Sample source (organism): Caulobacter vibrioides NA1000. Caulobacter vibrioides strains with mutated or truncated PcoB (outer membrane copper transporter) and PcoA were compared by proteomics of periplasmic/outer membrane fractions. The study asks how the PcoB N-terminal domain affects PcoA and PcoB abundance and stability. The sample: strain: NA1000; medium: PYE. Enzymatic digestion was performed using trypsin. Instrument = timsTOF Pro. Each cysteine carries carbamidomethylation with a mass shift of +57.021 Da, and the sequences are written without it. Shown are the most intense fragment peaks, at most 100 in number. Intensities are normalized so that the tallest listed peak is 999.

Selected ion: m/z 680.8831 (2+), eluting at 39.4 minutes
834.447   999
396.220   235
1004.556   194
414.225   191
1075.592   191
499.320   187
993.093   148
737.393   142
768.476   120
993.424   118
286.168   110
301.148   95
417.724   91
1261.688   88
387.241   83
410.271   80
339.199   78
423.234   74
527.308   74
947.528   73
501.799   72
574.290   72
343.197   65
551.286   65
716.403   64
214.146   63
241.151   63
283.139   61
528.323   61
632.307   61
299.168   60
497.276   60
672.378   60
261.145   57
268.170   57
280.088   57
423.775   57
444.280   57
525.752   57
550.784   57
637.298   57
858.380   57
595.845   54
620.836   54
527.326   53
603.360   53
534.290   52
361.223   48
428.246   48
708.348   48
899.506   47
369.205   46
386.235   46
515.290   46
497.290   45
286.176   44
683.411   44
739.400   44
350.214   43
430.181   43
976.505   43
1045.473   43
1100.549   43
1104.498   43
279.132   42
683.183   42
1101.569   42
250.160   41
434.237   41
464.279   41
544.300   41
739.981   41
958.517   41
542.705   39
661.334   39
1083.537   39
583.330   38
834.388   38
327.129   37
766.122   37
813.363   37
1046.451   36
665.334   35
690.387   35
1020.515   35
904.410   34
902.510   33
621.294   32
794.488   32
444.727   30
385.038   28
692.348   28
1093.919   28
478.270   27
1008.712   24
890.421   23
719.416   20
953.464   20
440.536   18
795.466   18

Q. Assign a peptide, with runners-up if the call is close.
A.
1. TAIAGLPGLQYTR [near certain, 99%]

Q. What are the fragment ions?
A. b3-H2O at 268.17, b3 at 286.18, b4-H2O at 339.20, y6^2 at 369.21, b5-H2O at 396.22, y7^2 at 417.72, b6 at 527.33, precursor-NH3^2 at 672.38, y6 at 737.39, b9 at 794.49, y7 at 834.45, y8 at 947.53, y9 at 1004.56, y10 at 1075.59

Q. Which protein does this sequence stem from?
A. Cobalt-zinc-cadmium resistance protein czcA (CCNA_02473, A0A0H3CC70), residues 85 to 97.

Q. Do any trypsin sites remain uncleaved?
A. Zero missed sites.

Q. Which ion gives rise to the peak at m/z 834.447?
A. That peak, m/z 834.447, is y7: the last 7 residues (PGLQYTR), charge 1+.